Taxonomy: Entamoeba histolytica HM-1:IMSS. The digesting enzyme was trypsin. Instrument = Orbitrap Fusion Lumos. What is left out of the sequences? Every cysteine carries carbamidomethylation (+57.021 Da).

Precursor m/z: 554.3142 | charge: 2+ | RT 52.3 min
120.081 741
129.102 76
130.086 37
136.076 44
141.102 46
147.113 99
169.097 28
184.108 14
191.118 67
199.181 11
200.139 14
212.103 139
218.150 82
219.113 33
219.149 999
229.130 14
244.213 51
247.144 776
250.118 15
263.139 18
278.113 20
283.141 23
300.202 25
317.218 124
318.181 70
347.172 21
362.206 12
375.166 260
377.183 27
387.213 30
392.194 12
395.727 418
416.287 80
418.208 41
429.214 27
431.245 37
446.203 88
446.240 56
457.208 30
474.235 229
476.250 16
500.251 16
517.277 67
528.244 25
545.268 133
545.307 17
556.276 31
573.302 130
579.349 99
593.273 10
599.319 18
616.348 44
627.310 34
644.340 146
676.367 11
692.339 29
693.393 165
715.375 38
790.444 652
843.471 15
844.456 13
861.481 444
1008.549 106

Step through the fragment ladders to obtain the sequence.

Neutral precursor mass: 1106.614 Da, from m/z 554.3142 at charge 2+.

The y series goes from the C-terminus, and its starting value is water plus a proton (19.018):
y1 147.113: +128.095 = K
y2 218.150: +71.037 = A
y3 317.218: +99.068 = V
y4 416.287: +99.069 = V
y5 579.349: +163.062 = Y
y6 693.393: +114.044 = N
y7 790.444: +97.051 = P
y8 861.481: +71.037 = A
y9 1008.549: +147.068 = F
From the final y ion to the whole peptide (MH+): 99.07 = V

The b-ion series, read from the N-terminus, with a start of 1.007 (one proton):
b2 247.144: +246.137 = possibly F + V (order not shown)
b3 318.181: +71.037 = A
b ion 692.339: +374.158 = an unassigned stretch

Peptide match VFAPNYVVAK; calc. mass 1106.612 Da.

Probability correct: 99%
Ions assigned: 219.149 [a(2)], 247.144 [b(2)], 120.081 [imm(F)], 790.444 [y(7)], 861.481 [y(8)], 395.727 [y(7)(2+)], 375.166 [internal-PNY], 474.235 [internal-PNYV], 693.393 [y(6)], 644.340 [internal-PNYVVA], 212.103 [internal-PN], 573.302 [internal-PNYVV], 317.218 [y(3)], 1008.549 [y(9)], 147.113 [y(1)], 579.349 [y(5)], 446.203 [internal-APNY], 218.150 [y(2)], 416.287 [y(4)], 129.102 [y(1)-H2O], 318.181 [b(3)], 191.118 [internal-FA-CO], 141.102 [internal-AP-CO], 136.076 [imm(Y)], 431.245 [y(8)(2+)], 130.086 [y(1)-NH3], 219.113 [internal-FA], 387.213 [y(7)-NH3(2+)], 692.339 [b(6)], 169.097 [internal-AP], 377.183 [internal-NYV], 283.141 [internal-APN], 278.113 [internal-NY], 263.139 [internal-YV], 545.307 [precursor-H2O(2+)], 476.250 [internal-NYVV], 250.118 [internal-NY-CO], 200.139 [y(2)-H2O], 184.108 [internal-PN-CO], 844.456 [y(8)-NH3], 362.206 [internal-YVV], 676.367 [y(6)-NH3]